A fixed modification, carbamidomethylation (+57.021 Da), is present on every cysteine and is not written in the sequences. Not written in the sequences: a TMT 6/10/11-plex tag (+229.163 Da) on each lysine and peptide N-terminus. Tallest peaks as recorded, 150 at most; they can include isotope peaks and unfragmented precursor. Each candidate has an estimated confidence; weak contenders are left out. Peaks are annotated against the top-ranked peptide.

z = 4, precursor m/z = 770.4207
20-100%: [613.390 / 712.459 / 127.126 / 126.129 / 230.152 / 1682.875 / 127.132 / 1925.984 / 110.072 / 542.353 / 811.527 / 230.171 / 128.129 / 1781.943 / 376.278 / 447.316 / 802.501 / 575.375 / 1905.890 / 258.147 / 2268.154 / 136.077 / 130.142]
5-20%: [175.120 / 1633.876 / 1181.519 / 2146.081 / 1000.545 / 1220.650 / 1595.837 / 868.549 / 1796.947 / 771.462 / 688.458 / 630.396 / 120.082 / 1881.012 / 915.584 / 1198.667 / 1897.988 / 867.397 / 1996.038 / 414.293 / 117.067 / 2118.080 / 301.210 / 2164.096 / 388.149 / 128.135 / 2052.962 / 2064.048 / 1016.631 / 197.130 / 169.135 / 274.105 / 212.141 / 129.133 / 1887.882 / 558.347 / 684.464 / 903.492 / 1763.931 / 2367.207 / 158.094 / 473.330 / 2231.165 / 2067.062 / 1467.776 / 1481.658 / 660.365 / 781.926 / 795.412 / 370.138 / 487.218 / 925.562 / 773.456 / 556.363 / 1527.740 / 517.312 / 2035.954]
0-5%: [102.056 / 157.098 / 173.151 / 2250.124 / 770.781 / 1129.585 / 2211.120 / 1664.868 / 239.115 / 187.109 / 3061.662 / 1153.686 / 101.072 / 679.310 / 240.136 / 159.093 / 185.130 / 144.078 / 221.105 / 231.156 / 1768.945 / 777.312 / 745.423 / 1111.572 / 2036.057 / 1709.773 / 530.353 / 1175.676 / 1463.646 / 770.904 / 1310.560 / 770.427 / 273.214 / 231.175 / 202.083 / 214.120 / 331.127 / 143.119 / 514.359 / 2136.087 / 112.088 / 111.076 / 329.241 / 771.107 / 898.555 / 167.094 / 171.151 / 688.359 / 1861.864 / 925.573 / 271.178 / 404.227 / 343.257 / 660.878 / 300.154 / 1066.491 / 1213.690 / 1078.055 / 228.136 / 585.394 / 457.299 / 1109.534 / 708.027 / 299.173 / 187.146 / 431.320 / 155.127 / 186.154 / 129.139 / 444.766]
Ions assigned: [(613.390, "b4"), (712.459, "b5"), (127.126, "reporter ion"), (126.129, "reporter ion"), (1682.875, "y13"), (127.132, "reporter ion"), (1925.984, "b18"), (110.072, "imm H"), (542.353, "b3"), (811.527, "b6"), (230.171, "tag ion"), (128.129, "reporter ion"), (1781.943, "y14"), (376.278, "y1"), (447.316, "y2"), (802.501, "y5"), (575.375, "y3"), (2268.154, "y20"), (136.077, "imm Y"), (130.142, "reporter ion"), (2146.081, "b20-18"), (1595.837, "y12"), (868.549, "b7"), (688.458, "y4"), (1881.012, "y15"), (915.584, "y6"), (1198.667, "b11"), (1897.988, "a18"), (1996.038, "y16"), (414.293, "b2"), (301.210, "b1"), (2164.096, "b20"), (128.135, "reporter ion"), (1016.631, "y7"), (274.105, "int(SAD)"), (129.133, "reporter ion"), (558.347, "y3-17"), (684.464, "a5"), (1763.931, "y14-18"), (2367.207, "y21"), (2067.062, "y17"), (1467.776, "y10"), (925.562, "b8"), (157.098, "int(VG)"), (2250.124, "y20-18"), (2211.120, "y19"), (1664.868, "y13-18"), (239.115, "int(HT)"), (187.109, "int(VS)"), (1153.686, "y8"), (101.072, "imm Q"), (221.105, "int(HT-18)"), (770.427, "parent(4+)"), (273.214, "a1"), (231.175, "tag ion M+1"), (202.083, "int(GGS)"), (214.120, "int(VGG)"), (331.127, "int(GSAD)"), (514.359, "a3"), (2136.087, "y18-18"), (111.076, "imm H M+1"), (898.555, "y6-17"), (228.136, "int(IN)"), (585.394, "a4"), (299.173, "int(QAV)"), (129.139, "reporter ion")]
Possible peptides:
1. ALQAVVGGSADVVSGAYEHTINLQAK with a sodium ion in place of a proton (+21.982 Da) (unlocalised) (prob. 90%)
Protein match: ABC-type transporter, periplasmic component (H16_A2383, Q0K943); Residues: 80-105; Protein's organism: Cupriavidus necator

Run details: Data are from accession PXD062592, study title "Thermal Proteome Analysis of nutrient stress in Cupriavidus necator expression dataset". Organism(s): Cupriavidus necator H16. Sample details: strain: H16; material: cells. The protease here was trypsin. Analysis was carried out on Q Exactive. Multiply charged fragments may be listed at their singly charged m/z, since the data were charge-deconvoluted.